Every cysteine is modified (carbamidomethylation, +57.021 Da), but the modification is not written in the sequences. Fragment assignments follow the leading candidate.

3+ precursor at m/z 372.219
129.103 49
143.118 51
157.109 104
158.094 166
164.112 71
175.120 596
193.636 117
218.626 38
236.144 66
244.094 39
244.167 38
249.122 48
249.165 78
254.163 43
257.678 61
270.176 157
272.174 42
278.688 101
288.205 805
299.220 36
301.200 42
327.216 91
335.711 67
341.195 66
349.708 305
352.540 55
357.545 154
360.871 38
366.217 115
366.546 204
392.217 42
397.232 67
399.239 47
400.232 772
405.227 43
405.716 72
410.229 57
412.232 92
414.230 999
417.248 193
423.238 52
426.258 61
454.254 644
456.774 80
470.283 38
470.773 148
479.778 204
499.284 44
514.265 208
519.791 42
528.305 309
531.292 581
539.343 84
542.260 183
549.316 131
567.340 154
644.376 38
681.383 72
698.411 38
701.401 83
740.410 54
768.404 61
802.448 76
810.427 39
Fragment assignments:
y1+ +R 175.120
y2+ +L 288.205
y3+ +E 417.248
y4+ +N 531.292
y5+ +I 644.376
y6+ +G 701.401
y7+ +T 802.448
y8++ +R 479.778
b2++ +RR 157.109
b4++ +TG 236.144
b6+ +IN 698.411
b6++ 349.708
b7++ +E 414.230
b8++ +L 470.773
y1-NH3+ 158.094
y3-H2O+ 399.239
y4-NH3+ 514.265
b3-NH3+ 397.232
b4-NH3+ 454.254
b5-NH3+ 567.340
b6-NH3+ 681.383
b6-NH3++ 341.195
b7-NH3+ 810.427
b7-H2O++ 405.227
b7-NH3++ 405.716
parent-H2O+++ 366.217
parent-NH3+++ 366.546
internal-NE 244.094
Proposed sequence: RRTGINELR
Estimated confidence: 99%
Modified residues: none
Molecular formula: C45H83N19O14
Theoretical neutral mass: 1113.6367 Da
Neutral mass: 1113.635 Da

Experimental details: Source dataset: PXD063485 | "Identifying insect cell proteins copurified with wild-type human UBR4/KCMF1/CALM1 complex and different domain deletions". The material is from Trichoplusia ni. Sample conditions: strain: High Five cells; material: purified recombinant human UBR4/KCMF1/CALM1 complex with copurified insect proteins; extract: HisTrap affinity and size-exclusion purification. Proteolytic enzyme: trypsin. How were the spectra acquired? On Orbitrap Exploris 480, using HCD.